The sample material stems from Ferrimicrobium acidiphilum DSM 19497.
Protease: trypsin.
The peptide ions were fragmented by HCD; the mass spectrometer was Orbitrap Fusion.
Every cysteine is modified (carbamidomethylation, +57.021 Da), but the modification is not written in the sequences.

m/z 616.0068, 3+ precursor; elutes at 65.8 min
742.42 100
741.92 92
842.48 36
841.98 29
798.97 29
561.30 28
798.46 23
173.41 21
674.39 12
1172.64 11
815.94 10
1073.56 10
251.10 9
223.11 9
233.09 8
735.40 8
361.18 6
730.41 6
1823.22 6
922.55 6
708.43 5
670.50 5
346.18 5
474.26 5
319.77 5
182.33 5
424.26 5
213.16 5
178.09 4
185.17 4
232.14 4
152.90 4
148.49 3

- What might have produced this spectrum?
  YSLPIRVDEVLSIEGR (0.99)

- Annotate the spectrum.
  185.17 = int. VL-CO | 213.16 = int. VL | 223.11 = a2 | 232.14 = y2 | 233.09 = b2-H2O | 251.10 = b2 | 346.18 = b3-H2O | 361.18 = y3 | 474.26 = y4 | 561.30 = y5 | 674.39 = y6 | 741.92 = y13^2 | 742.42 = y13^2 iso1 | 798.46 = y14^2 | 798.97 = y14^2 iso1 | 841.98 = y15^2 | 842.48 = y15^2 iso1 | 1073.56 = b9 | 1172.64 = b10